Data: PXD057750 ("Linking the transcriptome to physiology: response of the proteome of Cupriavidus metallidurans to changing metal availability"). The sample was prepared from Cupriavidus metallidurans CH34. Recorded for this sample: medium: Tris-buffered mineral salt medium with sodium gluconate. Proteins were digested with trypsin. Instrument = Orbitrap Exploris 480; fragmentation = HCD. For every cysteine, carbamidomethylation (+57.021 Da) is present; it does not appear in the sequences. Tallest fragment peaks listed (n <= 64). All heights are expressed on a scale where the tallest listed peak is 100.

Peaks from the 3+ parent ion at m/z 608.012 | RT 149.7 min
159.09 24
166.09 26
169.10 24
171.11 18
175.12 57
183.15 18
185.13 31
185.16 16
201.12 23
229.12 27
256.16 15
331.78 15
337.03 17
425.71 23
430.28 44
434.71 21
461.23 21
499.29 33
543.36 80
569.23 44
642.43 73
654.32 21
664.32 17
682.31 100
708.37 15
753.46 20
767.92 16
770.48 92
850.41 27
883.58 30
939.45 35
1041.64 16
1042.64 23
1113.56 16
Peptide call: HTTGDGIVSALQVLAALR
Chance of being right: 0.99
Other candidates: n/a
Chemical formula: C79H136N24O25
Explained intensity: 74%
Protein's organism: Cupriavidus metallidurans
Observed mass: 1821.014 Da
Residues the ladder does not order: H1-G6
Annotation: internal GI at 171.11; y1 at 175.12; internal AL at 185.13; internal LAA at 256.16; b9-H2O^2+ at 425.71; y4 at 430.28; b9^2+ at 434.71; b10-H2O^2+ at 461.23; y5 at 543.36; b6 at 569.23; y6 at 642.43; a7 at 654.32; b7-H2O at 664.32; b7 at 682.31; y7-NH3 at 753.46; b16^2+ at 767.92; y7 at 770.48; b9-H2O at 850.41; y8 at 883.58; b10 at 939.45; y10 at 1041.64